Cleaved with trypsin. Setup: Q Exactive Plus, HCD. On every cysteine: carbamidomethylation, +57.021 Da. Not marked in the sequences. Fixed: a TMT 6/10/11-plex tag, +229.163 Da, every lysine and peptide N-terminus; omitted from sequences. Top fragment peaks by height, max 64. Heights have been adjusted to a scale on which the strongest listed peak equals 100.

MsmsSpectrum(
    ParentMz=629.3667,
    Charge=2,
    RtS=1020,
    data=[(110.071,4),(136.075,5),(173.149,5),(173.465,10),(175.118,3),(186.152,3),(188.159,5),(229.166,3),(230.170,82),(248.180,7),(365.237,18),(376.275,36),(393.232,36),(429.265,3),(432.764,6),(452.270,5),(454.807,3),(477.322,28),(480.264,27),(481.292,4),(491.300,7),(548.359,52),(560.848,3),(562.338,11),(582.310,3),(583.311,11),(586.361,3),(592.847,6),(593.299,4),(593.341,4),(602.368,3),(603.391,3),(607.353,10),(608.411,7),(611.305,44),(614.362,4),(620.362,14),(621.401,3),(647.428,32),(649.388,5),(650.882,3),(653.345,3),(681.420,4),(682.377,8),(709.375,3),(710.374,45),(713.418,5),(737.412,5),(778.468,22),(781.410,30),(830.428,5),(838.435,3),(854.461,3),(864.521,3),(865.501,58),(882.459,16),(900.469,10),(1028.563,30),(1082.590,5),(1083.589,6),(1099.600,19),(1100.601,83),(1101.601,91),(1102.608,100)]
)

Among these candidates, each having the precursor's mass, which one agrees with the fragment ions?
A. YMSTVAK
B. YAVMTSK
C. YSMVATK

Candidate C.

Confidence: 99%
What each peak is: 376.275 -> y1, 477.322 -> y2, 548.359 -> y3, 647.428 -> y4, 778.468 -> y5, 865.501 -> y6, 393.232 -> b1, 480.264 -> b2, 611.305 -> b3, 710.374 -> b4, 781.410 -> b5, 882.459 -> b6, 593.299 -> b3-H2O, 365.237 -> a1, 452.270 -> a2, 583.311 -> a3, 682.377 -> a4, 854.461 -> a6, 620.362 -> precursor-H2O++, 136.075 -> imm Y, 230.170 -> whole tag